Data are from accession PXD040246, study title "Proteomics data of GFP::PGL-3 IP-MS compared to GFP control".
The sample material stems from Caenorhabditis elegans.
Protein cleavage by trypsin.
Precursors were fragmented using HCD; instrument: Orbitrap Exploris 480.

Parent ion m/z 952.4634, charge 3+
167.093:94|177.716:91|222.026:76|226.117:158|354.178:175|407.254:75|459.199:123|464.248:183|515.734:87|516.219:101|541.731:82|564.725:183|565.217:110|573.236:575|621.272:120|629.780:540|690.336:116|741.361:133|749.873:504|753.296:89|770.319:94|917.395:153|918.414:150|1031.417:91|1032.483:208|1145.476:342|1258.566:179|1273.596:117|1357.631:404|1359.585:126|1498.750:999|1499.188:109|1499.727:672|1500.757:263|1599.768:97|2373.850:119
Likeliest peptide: H[Carbamidomethyl]SM[Oxidation]LNNFNNIVPQQLNEVENTAQK, unlikely, 35%
Observed mass: 2854.368 Da
Annotation: 690.336 (y6) | 1032.483 (y9) | 1498.750 (y13) | 749.873 (y13^2) | 770.319 (b6) | 917.395 (b7) | 459.199 (b7^2) | 1031.417 (b8) | 516.219 (b8^2) | 1145.476 (b9) | 573.236 (b9^2) | 1258.566 (b10) | 629.780 (b10^2) | 1357.631 (b11) | 741.361 (y13-17^2) | 753.296 (b6-17) | 564.725 (b9-17^2) | 621.272 (b10-17^2) | 167.093 (a1) | 226.117 (int. PQ) | 354.178 (int. PQQ)